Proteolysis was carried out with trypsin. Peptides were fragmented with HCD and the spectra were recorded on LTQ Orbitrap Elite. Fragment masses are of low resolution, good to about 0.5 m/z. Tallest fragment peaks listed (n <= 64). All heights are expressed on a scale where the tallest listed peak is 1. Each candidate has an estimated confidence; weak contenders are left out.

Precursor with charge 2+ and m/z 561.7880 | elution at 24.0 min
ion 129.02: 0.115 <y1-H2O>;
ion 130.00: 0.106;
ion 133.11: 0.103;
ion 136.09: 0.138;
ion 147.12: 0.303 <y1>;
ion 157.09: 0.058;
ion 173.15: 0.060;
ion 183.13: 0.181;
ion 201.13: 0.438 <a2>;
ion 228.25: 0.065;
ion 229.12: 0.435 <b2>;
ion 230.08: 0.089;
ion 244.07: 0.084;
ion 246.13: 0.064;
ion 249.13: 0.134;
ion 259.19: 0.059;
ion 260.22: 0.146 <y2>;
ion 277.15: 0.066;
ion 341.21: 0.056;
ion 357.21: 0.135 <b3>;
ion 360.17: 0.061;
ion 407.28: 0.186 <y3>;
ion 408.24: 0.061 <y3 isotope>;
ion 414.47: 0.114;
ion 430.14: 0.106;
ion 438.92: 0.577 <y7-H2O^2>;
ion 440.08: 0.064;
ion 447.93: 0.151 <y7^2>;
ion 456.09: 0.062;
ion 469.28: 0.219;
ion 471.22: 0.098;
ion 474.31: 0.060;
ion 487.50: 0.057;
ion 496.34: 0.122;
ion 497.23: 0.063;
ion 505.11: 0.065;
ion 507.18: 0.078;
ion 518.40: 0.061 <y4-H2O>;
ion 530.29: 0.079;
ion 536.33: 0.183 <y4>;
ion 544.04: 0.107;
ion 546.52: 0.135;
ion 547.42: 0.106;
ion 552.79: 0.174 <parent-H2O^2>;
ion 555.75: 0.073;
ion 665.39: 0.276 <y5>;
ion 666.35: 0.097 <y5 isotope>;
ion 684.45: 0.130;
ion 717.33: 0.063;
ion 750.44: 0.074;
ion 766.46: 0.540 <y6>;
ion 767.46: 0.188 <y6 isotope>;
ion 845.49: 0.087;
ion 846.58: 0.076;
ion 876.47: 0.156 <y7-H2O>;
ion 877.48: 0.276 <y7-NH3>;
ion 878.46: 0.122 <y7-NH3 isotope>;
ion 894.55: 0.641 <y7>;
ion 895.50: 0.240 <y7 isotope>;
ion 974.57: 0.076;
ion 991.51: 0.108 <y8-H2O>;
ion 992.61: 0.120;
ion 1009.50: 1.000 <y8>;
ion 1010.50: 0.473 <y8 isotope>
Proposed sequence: IDQTEEFIK [near certain]
Modified residues: none | Molecular formula: C50H79N11O18 | Precursor mass error: +0.9 ppm | Explained intensity: 67% | Bonds covered: 8 of 8 | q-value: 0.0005 | Organism: Ruminiclostridium cellulolyticum | Measured neutral mass: 1121.561 Da | Order not shown by the fragments: none